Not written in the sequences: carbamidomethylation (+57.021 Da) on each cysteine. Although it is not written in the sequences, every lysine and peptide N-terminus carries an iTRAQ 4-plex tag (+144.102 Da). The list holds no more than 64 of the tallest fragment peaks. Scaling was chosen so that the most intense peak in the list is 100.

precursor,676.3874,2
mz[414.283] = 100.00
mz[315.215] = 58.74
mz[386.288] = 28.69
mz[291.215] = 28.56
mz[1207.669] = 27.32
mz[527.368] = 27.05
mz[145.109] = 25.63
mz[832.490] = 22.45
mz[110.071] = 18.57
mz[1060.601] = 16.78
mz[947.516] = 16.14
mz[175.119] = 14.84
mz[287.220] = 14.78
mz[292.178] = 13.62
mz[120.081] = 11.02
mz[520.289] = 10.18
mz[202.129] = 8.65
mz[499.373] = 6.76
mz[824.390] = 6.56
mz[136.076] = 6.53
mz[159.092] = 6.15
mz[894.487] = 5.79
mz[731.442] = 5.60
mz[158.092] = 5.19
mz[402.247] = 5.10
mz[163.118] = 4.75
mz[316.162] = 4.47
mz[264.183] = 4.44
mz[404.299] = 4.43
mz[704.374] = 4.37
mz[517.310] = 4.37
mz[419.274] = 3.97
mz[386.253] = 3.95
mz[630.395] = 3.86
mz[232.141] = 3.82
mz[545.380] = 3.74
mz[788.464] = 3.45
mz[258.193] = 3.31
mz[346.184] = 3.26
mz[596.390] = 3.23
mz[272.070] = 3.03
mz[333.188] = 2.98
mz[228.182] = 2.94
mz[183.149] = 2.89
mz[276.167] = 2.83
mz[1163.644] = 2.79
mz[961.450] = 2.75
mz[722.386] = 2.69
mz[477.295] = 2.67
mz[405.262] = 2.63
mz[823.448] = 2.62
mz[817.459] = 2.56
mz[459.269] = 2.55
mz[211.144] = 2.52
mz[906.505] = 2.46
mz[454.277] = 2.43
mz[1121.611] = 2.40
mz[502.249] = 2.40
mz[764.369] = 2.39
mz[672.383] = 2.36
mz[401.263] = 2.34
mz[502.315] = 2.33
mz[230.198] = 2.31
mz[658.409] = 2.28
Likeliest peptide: FIDTTLAITGR, secure
Modifications: only the fixed ones | Calculated monoisotopic mass: 1350.7629 Da | Error: -2.0 ppm | Matched intensity: 29% | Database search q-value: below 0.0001 | Protein's organism: Mus musculus | Residues the ladder does not order: none
Assigned peaks:
120.081	immonium F
145.109	tag ion
158.092	y1-NH3
175.119	y1
232.141	y2
264.183	a1
292.178	b1
316.162	y3-NH3
333.188	y3
405.262	b2
517.310	y5
520.289	b3
630.395	y6
704.374	b5-H2O
722.386	b5
731.442	y7
817.459	b6-H2O
832.490	y8
906.505	b7
947.516	y9
1060.601	y10

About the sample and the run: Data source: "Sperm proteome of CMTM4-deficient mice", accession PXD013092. The sample was prepared from Mus musculus. Conditions of this sample: material: sperm; itraq mix: Cmtm4 knockout and wild type. Digest: trypsin. Run on Q Exactive.